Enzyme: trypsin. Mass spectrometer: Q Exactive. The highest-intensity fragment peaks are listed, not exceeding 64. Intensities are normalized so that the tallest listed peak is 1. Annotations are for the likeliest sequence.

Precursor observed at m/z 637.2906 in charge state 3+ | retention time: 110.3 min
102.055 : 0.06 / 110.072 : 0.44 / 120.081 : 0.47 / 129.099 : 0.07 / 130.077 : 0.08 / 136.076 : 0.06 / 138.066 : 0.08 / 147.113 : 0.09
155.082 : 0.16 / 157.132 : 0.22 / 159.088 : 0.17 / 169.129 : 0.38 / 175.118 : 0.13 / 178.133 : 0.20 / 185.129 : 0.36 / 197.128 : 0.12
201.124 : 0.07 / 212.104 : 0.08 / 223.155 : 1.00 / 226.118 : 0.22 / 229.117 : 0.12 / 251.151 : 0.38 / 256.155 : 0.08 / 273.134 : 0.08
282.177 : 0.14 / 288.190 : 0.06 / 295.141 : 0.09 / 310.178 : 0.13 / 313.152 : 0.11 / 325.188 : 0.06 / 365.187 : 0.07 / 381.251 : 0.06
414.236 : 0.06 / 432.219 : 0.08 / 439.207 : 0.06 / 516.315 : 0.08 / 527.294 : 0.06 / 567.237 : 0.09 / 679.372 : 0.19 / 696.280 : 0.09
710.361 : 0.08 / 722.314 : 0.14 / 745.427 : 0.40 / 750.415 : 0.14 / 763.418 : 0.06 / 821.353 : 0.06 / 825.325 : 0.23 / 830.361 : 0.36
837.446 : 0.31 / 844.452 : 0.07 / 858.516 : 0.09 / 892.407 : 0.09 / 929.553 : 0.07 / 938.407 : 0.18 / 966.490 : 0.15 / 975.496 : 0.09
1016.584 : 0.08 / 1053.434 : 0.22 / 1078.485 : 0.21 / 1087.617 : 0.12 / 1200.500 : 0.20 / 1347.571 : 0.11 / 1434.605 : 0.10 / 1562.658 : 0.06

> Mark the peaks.
147.113 y(1)
567.237 y(4)
696.280 y(5)
825.325 y(6)
938.407 y(7)
1053.434 y(8)
1200.500 y(9)
1347.571 y(10)
1434.605 y(11)
1562.658 y(13)
830.361 y(14)^2+
251.151 b(2)
710.361 b(7)
821.353 y(14)-H2O^2+
223.155 a(2)
155.082 internal PG
201.124 internal DI-CO
226.118 internal PGA
229.117 internal DI
313.152 internal PGAS
102.055 immonium E
110.072 immonium H
120.081 immonium F

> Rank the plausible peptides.
HIPGASFFDIEEC(+45.99)RDK (almost certain, 99%)

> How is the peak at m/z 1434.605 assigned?
m/z 1434.605 = y(11); the last 11 residues (SFFDIEECRDK), charge 1+.

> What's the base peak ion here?
m/z 223.155, ion a(2), the first 2 residues (HI), charge 1+, minus CO.

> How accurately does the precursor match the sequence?
Theoretical m/z = 637.2906, thus error = +0.1 ppm.